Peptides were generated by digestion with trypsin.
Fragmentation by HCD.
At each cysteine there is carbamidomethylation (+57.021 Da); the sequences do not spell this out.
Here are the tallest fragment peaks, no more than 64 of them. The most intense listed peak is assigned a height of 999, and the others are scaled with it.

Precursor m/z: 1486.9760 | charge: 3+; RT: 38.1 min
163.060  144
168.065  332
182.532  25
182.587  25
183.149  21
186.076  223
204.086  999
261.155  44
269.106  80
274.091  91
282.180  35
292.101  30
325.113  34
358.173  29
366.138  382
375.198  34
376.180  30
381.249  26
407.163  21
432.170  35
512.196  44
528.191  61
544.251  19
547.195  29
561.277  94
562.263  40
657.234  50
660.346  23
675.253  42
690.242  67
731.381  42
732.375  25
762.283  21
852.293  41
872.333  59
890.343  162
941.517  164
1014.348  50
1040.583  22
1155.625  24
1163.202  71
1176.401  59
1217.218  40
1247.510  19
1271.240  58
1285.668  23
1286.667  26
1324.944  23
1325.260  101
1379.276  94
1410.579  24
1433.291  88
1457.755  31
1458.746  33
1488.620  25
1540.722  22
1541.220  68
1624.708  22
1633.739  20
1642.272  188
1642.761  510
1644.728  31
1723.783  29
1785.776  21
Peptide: MHYDQSQPPYYNVTAMNVPIAVWNGGK, glycosylated (about 1378 Da of glycan, composition uncertain) (confidence 0.90)
Precursor neutral mass: 4457.906 Da
Fragment ions:
261.155  y3
375.198  y4
561.277  y5
660.346  y6
731.381  y7
941.517  y9
1040.583  y10
1285.668  y12
1457.755  y14
269.106  b2
432.170  b3
547.195  b4
675.253  b5
762.283  b6
890.343  b7
1247.510  b10
1410.579  b11
358.173  y4-17
544.251  y5-17
872.333  b7-18
168.065  HexNAc-2H2O
186.076  HexNAc-H2O
204.086  HexNAc
366.138  HexHexNAc
528.191  Hex2HexNAc
1540.722  Y0^2
1642.272  Y1^2
282.180  internal-PIA
381.249  internal-VPIA
1286.667  y12 M+1
1458.746  y14 M+1
1541.220  Y0^2 M+1
1642.761  Y1^2 M+1